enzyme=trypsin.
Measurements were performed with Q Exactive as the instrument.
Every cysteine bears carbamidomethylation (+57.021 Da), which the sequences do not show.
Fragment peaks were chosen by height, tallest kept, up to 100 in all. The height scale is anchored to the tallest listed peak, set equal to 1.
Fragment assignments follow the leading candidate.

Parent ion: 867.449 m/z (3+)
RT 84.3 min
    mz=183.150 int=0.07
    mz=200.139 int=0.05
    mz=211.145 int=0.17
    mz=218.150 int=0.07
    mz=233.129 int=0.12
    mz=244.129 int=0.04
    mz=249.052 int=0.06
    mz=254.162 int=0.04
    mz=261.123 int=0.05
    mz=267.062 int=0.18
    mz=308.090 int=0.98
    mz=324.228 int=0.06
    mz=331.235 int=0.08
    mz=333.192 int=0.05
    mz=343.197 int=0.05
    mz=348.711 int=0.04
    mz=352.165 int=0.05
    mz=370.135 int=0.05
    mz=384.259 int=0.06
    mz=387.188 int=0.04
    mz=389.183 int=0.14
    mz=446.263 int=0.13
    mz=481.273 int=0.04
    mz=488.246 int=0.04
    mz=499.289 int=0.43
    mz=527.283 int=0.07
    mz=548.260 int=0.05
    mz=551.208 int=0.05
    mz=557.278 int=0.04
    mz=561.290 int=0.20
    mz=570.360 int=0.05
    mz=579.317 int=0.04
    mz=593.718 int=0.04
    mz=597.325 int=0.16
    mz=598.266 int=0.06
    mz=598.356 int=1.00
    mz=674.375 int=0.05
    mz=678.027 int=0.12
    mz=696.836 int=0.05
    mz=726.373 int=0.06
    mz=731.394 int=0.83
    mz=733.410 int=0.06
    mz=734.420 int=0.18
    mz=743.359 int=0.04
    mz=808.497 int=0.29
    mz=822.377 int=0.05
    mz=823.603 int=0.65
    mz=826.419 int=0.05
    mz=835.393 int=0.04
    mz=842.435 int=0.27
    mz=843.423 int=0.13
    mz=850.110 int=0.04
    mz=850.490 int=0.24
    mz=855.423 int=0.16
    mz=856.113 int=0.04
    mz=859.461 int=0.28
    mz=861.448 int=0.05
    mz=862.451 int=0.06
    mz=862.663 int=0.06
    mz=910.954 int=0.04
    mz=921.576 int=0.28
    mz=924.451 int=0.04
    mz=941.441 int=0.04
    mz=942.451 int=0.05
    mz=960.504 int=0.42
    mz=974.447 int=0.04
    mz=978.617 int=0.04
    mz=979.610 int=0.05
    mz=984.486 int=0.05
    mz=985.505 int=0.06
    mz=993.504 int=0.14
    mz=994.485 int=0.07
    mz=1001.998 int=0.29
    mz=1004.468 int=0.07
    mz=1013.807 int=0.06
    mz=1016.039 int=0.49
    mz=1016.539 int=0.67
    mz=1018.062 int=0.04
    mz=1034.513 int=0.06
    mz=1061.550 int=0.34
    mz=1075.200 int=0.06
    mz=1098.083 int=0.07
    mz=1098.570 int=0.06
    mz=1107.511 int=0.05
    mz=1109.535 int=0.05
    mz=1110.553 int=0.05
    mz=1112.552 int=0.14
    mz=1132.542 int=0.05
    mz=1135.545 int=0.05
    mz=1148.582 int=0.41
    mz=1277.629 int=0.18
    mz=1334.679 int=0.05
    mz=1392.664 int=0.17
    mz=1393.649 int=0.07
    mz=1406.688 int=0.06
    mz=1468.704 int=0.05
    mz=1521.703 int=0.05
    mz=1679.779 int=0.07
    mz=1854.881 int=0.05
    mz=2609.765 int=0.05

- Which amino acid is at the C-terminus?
  K = lysine.

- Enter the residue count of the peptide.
  25 amino acid residues.

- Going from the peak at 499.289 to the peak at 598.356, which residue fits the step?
  The match is valine (V): gap 99.067, residue mass 99.068.

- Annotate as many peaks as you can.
  183.15	int PL-CO
200.14	y2-H2O
211.15	int PL
218.15	y2
244.13	int DK
324.23	int PLL
331.24	y3
343.20	b3
387.19	int LGTD
446.26	y4
481.27	b5-H2O
499.29	b5
561.29	y5
570.36	a6
597.33	int PLLGTD
598.36	b6
674.38	y6
731.39	y7
808.50	b8
842.44	y8-NH3
859.46	y8
861.45	prec-H2O+++
862.45	b17-H2O++
921.58	b9
960.50	y9
1002.00	y19++
1061.55	y10
1148.58	y11
1277.63	y12
1521.70	y14
1679.78	y16

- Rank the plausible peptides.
  VDKGVVPLLGTDEESTTQGLDDLAK
Match probability: 0.99